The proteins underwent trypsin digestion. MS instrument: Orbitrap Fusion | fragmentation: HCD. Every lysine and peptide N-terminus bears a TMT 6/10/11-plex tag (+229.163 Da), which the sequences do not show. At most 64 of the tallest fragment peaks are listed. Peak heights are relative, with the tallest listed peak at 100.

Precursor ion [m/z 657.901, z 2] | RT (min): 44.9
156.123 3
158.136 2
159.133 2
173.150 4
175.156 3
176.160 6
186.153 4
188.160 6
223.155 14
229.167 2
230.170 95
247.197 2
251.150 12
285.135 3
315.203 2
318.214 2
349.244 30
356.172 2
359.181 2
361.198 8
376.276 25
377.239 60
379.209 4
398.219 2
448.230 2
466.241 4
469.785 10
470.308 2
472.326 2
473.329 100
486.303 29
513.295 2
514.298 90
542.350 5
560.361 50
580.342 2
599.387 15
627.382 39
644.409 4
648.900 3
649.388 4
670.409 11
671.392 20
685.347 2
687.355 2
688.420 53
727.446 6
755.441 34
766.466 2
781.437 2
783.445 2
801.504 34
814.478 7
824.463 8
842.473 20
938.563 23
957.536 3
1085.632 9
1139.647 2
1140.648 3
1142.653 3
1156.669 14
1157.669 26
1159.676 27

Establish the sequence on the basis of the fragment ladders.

The precursor sits at m/z 657.901 with charge 2+, so the neutral mass is 1313.787 Da.

y series, C-terminal residue first, counted from water plus a proton (19.018):
y1 376.276: +357.258 = K(+229.16)
y2 473.329: +97.053 = P
y3 560.361: +87.032 = S
y4 688.420: +128.059 = Q
y5 801.504: +113.084 = L/I
y6 938.563: +137.059 = H
How far from the last y ion to MH+? 376.23 = F with the terminal +229.16

Take a proton (1.007) as the start and read the b series from the N-terminus:
b1 377.239: +376.232 = F with the terminal +229.16
b2 514.298: +137.059 = H
b3 627.382: +113.084 = L/I
b4 755.441: +128.059 = Q
b5 842.473: +87.032 = S
The last b ion falls 454.31 short of MH+ minus water, which corresponds to a gap consistent with K(+229.16) + P

The spectrum is assigned to FHIQSPK, calculated mass 1313.786 Da. Caveat: nothing in these steps tells L from I.

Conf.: 99%
Peak identities: 223.155 = HI-CO internal, 230.170 = cleaved tag, 251.150 = HI internal, 349.244 = a1, 376.276 = y1, 377.239 = b1, 379.209 = HIQ internal, 466.241 = HIQS internal, 469.785 = y6++, 473.329 = y2, 486.303 = a2, 514.298 = b2, 542.350 = y3-H2O, 560.361 = y3, 599.387 = a3, 627.382 = b3, 648.900 = p-H2O++, 649.388 = p-NH3++, 670.409 = y4-H2O, 671.392 = y4-NH3, 688.420 = y4, 727.446 = a4, 755.441 = b4, 801.504 = y5, 814.478 = a5, 824.463 = b5-H2O, 842.473 = b5, 938.563 = y6